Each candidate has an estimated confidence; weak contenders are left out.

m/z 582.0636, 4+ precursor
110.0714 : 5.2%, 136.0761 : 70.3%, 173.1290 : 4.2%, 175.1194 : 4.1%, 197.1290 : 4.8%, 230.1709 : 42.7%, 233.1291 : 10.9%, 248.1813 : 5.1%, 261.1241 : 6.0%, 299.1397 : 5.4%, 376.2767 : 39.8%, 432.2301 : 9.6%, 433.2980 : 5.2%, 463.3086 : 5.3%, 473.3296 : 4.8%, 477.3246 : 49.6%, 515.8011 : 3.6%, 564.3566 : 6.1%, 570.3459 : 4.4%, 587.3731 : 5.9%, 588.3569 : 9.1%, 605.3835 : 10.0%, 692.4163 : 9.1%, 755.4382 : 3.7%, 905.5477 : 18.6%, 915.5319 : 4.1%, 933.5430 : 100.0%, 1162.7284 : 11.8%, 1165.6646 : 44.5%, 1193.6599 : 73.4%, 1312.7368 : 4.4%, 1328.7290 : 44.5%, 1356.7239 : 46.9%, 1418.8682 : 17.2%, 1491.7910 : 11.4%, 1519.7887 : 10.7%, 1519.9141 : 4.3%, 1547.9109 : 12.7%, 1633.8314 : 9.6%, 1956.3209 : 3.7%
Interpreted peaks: 136.0761: Y immonium; 230.1709: tag ion; 233.1291: int. PY-CO; 261.1241: int. PY; 376.2767: y1; 432.2301: b2; 477.3246: y2; 515.8011: b6²⁺; 587.3731: y3-H2O; 588.3569: y3-NH3; 605.3835: y3; 692.4163: y4; 905.5477: a5; 915.5319: b5-H2O; 933.5430: b5; 1165.6646: a7; 1193.6599: b7; 1328.7290: a8; 1356.7239: b8; 1491.7910: a9; 1519.7887: b9; 1633.8314: b10
Candidate sequences:
  [TMT6plex]-SDSGK[TMT6plex]PYYYNSQTK[TMT6plex] (99%)
Formula: C96[13C]12H164N21[15N]3O32 | Error: -0.2 ppm | Bonds covered: 10 of 13 | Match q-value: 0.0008 | Species: Homo sapiens | Neutral mass: 2324.225 Da | Order taken from the database: S1-D2, S3-K5

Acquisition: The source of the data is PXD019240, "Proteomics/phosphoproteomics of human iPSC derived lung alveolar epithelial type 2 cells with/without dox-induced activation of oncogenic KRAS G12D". This sample is of Homo sapiens origin. The sample: strain: iPSC line with NKX2-1 GFP and SFTPC tdTomato reporters; material: iPSC-derived alveolar epithelial type 2 cells; genotype: doxycycline-inducible KRAS G12D in AAVS1; extract: whole proteome; tmt mix: doxycycline vs vehicle. Proteins were cut into peptides with trypsin. The spectra were recorded on Q Exactive HF-X. Fragment m/z values are singly charged equivalents where a charge could be assigned, and as recorded otherwise.